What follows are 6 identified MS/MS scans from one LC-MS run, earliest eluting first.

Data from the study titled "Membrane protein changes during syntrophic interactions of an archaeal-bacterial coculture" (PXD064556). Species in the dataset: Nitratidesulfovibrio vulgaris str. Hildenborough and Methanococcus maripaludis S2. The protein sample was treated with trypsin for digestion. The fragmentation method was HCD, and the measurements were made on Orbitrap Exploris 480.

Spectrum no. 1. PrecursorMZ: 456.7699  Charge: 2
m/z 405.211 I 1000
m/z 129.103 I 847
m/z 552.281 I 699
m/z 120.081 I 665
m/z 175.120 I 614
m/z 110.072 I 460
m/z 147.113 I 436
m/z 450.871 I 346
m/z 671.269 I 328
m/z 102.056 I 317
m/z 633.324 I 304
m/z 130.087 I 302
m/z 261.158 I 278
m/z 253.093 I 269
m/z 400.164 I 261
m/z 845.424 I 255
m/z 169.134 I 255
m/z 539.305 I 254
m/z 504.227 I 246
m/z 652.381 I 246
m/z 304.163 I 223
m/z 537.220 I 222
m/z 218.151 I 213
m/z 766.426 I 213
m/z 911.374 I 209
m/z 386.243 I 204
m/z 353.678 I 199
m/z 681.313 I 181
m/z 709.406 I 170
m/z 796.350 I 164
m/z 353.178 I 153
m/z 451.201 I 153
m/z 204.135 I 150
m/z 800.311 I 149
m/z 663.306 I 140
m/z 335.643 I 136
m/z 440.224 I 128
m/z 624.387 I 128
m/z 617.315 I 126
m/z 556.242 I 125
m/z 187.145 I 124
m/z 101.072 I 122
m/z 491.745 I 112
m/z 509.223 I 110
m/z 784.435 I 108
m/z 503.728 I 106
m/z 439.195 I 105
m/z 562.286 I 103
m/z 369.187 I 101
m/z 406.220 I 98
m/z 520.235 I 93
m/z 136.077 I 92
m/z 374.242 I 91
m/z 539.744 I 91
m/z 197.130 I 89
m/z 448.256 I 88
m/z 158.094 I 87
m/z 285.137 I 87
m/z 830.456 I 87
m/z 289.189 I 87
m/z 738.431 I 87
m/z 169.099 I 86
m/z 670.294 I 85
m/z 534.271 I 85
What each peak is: y1 at 147.113; y2 at 204.135; y3 at 261.158; y4 at 374.242; b3 at 369.187; b4 at 440.224; b6 at 652.381; b7 at 709.406; b8 at 766.426; y1-H2O at 129.103; y1-NH3 at 130.087; a6 at 624.387; a8 at 738.431; precursor-NH3++ at 448.256
Shortlist:
#1 RPDAVLGGK: 99%
Another precursor seems to contribute: DHFHPVASDAAAK (3+), giving y2 at 218.151; b2 at 253.093; y3 at 289.189; b3 at 400.164; b4 at 537.220; y6 at 562.286; y7 at 633.324

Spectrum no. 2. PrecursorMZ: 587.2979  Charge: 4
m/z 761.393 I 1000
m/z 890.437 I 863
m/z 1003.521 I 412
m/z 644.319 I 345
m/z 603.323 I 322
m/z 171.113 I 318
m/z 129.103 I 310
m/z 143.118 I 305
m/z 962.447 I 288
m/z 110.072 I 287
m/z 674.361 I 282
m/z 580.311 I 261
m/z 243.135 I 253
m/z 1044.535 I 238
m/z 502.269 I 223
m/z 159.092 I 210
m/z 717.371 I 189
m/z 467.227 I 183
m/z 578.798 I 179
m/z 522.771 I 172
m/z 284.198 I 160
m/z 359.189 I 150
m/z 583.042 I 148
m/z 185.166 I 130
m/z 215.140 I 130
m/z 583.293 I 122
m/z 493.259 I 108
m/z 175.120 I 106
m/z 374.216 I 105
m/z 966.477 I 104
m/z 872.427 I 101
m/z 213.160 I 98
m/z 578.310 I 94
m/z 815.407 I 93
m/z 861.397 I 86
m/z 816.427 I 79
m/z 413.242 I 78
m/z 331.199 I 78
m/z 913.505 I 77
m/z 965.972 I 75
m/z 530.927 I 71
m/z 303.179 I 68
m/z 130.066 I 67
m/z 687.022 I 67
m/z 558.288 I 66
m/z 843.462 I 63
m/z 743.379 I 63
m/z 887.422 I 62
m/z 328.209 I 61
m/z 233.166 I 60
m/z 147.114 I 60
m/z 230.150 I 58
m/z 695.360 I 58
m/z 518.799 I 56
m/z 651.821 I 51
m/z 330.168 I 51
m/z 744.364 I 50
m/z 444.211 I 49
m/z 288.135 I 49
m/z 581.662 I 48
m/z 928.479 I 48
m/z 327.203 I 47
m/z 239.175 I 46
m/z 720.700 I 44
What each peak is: y1 at 175.120; y3 at 467.227; y4 at 580.311; y5 at 717.371; y5++ at 359.189; y8 at 1044.535; y8++ at 522.771; y9++ at 558.288; y13+++ at 530.927; y16++ at 965.972; y16+++ at 644.319; y17+++ at 687.022; y18+++ at 720.700; b2 at 288.135; b11++ at 651.821; b14++ at 815.407; precursor-NH3++++ at 583.042; int TKP at 327.203; immonium H at 110.072; immonium W at 159.092; precursor-NH3++++ isotope at 583.293; y16++ isotope at 966.477
Shortlist:
#1 WTKPKDHNSHAPMVHIYER: 99%

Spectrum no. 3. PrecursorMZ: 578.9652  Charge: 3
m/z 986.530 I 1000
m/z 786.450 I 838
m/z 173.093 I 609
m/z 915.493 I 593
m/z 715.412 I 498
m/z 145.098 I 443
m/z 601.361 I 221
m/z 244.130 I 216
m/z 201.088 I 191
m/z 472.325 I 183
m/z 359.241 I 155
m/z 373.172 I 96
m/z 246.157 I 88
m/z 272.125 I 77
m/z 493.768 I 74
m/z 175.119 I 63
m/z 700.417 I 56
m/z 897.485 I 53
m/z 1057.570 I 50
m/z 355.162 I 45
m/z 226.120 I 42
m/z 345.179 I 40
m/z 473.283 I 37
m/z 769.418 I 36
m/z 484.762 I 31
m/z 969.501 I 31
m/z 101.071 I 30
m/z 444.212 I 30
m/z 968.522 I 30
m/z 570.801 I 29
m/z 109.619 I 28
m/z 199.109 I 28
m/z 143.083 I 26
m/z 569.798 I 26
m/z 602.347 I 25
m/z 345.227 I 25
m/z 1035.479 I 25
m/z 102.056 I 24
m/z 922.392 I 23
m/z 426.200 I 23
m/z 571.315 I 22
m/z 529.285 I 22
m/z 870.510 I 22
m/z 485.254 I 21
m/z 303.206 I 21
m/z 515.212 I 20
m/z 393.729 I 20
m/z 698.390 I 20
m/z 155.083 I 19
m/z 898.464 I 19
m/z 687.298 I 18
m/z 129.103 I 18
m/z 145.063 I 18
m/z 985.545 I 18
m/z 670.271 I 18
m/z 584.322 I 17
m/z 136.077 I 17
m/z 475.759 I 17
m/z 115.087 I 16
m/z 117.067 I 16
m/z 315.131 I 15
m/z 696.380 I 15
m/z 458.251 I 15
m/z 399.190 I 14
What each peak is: y1 at 175.119; y3 at 345.227; y4 at 473.283; y6 at 700.417; y8 at 870.510; y9 at 985.545; b2 at 145.063; b9 at 922.392; b10 at 1035.479; y5-NH3 at 584.322; y9-NH3 at 968.522; y9-NH3++ at 484.762; a2 at 117.067; immonium Q at 101.071; immonium E at 102.056; immonium Y at 136.077
Shortlist:
#1 GSEAYNKDGIVQQAVR: 90%
Another precursor seems to contribute: TAAEANEIIAR (2+), giving b2 at 173.093; b3 at 244.130; y2 at 246.157; y3 at 359.241; b4 at 373.172; b5 at 444.212; y4 at 472.325; b7 at 687.298; y6 at 715.412; y7 at 786.450; y8 at 915.493; y9 at 986.530; y10 at 1057.570

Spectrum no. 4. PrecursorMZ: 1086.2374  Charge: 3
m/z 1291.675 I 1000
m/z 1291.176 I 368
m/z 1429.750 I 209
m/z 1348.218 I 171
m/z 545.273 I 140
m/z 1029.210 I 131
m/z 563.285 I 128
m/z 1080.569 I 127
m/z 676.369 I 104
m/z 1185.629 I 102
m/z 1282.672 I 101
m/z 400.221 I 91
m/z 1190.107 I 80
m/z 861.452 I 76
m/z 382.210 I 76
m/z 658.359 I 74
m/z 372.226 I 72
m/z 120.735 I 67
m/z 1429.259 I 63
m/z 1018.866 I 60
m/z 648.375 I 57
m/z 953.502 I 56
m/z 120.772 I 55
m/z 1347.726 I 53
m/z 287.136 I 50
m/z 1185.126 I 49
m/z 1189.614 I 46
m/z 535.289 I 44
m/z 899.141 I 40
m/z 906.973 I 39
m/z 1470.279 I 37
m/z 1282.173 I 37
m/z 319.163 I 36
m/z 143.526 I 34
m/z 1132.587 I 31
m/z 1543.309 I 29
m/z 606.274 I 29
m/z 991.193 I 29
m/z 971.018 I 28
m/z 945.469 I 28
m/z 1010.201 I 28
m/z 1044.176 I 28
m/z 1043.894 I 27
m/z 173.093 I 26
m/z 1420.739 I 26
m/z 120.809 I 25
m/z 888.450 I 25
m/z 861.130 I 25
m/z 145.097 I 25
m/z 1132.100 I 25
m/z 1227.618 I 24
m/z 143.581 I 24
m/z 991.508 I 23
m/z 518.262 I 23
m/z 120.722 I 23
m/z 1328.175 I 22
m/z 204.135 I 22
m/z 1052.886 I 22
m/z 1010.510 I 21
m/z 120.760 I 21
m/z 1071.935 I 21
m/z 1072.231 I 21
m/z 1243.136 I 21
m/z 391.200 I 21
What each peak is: y2 at 204.135; y3 at 319.163; y6 at 606.274; y10 at 945.469; y26++ at 1291.176; b2 at 173.093; b4 at 287.136; b5 at 400.221; b6 at 563.285; b7 at 676.369; b9 at 888.450; b24++ at 1185.126; y26-H2O++ at 1282.173; y28-NH3++ at 1420.739; b5-H2O at 382.210; b6-H2O at 545.273; b7-H2O at 658.359; a2 at 145.097; a5 at 372.226; a6 at 535.289; a7 at 648.375; precursor-NH3+++ at 1080.569; int GGLY at 391.200; b24++ isotope at 1185.629; y26-H2O++ isotope at 1282.672; y26++ isotope at 1291.675
Shortlist:
#1 TAGGLYIPDTAKEKPSRGEVVAAGPGKTADDGK: 90%

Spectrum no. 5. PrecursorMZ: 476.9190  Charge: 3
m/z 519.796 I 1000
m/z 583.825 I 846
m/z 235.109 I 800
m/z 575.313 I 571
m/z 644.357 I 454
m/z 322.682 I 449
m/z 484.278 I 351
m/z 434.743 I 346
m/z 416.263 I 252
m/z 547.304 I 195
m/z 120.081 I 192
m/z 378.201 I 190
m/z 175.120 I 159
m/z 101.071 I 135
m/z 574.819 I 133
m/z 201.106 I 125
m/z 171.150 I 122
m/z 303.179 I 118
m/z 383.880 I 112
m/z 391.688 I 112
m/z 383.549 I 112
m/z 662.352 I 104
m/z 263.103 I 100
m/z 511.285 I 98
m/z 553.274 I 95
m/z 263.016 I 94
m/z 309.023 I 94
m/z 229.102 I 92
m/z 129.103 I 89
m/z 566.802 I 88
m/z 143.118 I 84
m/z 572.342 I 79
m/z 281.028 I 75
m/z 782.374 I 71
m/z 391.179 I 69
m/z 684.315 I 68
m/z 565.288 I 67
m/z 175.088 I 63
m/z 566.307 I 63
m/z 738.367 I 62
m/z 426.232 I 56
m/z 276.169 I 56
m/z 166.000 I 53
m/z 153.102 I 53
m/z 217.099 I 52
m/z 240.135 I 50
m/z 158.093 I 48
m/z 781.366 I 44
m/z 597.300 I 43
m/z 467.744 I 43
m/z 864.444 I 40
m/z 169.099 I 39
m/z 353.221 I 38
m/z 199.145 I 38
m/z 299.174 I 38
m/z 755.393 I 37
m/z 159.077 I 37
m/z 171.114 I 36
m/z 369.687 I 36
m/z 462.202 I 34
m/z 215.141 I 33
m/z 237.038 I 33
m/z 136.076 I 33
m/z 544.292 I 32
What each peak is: y1 at 175.120; y6 at 755.393; y6++ at 378.201; y7++ at 434.743; y8++ at 484.278; y9++ at 519.796; y10++ at 583.825; b2 at 263.103; b4 at 462.202; y1-NH3 at 158.093; y4-NH3 at 544.292; y6-NH3 at 738.367; y6-NH3++ at 369.687; y7-NH3++ at 426.232; y9-NH3++ at 511.285; y10-H2O++ at 574.819; y10-NH3++ at 575.313; a2 at 235.109; int AV-CO at 143.118; int AV at 171.114; int QAV at 299.174; immonium Q at 101.071; immonium F at 120.081
Shortlist:
#1 DFQAVIGHETRR: 99%

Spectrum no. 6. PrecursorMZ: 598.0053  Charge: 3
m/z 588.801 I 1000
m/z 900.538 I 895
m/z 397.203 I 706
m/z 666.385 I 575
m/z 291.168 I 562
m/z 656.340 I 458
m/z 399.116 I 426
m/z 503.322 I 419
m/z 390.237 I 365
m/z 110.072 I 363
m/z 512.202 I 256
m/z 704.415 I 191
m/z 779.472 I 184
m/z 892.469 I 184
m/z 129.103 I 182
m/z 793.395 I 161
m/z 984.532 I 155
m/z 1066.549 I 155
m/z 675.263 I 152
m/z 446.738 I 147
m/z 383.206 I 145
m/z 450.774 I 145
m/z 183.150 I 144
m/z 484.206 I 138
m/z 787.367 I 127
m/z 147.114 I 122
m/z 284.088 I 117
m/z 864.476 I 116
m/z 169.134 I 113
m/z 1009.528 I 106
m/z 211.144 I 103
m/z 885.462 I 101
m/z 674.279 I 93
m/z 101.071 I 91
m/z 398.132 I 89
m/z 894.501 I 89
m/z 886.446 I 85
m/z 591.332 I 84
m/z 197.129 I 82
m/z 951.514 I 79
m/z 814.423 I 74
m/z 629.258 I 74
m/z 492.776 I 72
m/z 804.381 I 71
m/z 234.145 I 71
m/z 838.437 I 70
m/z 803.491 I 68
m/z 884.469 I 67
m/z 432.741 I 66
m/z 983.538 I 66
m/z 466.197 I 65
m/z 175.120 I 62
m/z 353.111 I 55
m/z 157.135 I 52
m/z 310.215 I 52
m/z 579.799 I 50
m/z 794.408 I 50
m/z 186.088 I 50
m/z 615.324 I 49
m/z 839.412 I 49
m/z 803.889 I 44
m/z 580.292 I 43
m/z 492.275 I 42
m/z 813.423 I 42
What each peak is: y1 at 175.120; y5 at 591.332; y6 at 704.415; y7 at 803.491; y8 at 900.538; y8++ at 450.774; b6 at 656.340; b7 at 793.395; b7++ at 397.203; b8 at 892.469; b8++ at 446.738; a8 at 864.476; int PVI at 310.215; immonium H at 110.072
Shortlist:
#1 RTPATEHVPVIMLTAR: 90%
Another precursor seems to contribute: QGDDLYLVGSK (2+), giving y1 at 147.114; b2 at 186.088; y2 at 234.145; y3 at 291.168; y4 at 390.237; y5 at 503.322; y6 at 666.385; y7 at 779.472; y8 at 894.501; y9 at 1009.528; y10 at 1066.549